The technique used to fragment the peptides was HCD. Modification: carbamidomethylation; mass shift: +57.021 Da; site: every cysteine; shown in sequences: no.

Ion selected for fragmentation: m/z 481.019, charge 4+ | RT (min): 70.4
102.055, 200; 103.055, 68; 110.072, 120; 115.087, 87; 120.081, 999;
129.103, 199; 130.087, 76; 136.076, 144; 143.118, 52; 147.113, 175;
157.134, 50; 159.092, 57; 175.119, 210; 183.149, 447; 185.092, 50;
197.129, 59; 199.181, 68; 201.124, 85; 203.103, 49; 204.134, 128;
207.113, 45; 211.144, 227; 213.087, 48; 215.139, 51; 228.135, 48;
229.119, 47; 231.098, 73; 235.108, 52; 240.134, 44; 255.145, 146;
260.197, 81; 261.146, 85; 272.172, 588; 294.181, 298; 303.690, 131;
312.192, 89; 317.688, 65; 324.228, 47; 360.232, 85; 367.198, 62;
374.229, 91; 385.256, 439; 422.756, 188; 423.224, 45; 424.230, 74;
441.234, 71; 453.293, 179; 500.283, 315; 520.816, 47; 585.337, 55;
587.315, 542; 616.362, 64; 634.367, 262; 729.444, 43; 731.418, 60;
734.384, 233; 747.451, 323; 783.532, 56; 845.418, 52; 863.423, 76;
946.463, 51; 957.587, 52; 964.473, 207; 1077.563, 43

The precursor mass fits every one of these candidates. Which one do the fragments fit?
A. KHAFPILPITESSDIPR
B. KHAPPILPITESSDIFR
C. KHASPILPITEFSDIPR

Option C. Count the b and y ions that match: 5 for A, 1 for B and 17 for C.

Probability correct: 99%
Assigned peaks: 102.055 = Imm-E, 110.072 = Imm-H, 120.081 = Imm-F, 175.119 = y(1), 183.149 = internal PI-28, 185.092 = internal SP, 197.129 = internal IT-18, 201.124 = internal DI-28, 203.103 = internal TE-28, 207.113 = internal FS-28, 211.144 = internal PI, 213.087 = internal TE-18, 215.139 = internal IT, 229.119 = internal DI, 231.098 = internal TE, 235.108 = internal FS, 255.145 = y(2)-17, 261.146 = b(5)(2+), 272.172 = y(2), 294.181 = internal PIT-18, 312.192 = internal PIT, 317.688 = b(6)(2+), 324.228 = internal PIL, 374.229 = b(7)(2+), 385.256 = y(3), 422.756 = b(8)(2+), 424.230 = b(4), 441.234 = internal PITE, 500.283 = y(4), 520.816 = b(10)-18(2+), 585.337 = b(11)-18(2+), 587.315 = y(5), 616.362 = b(6)-18, 634.367 = b(6), 729.444 = b(7)-18, 734.384 = y(6), 747.451 = b(7), 845.418 = y(7)-18, 863.423 = y(7), 946.463 = y(8)-18, 957.587 = b(9), 964.473 = y(8), 1077.563 = y(9)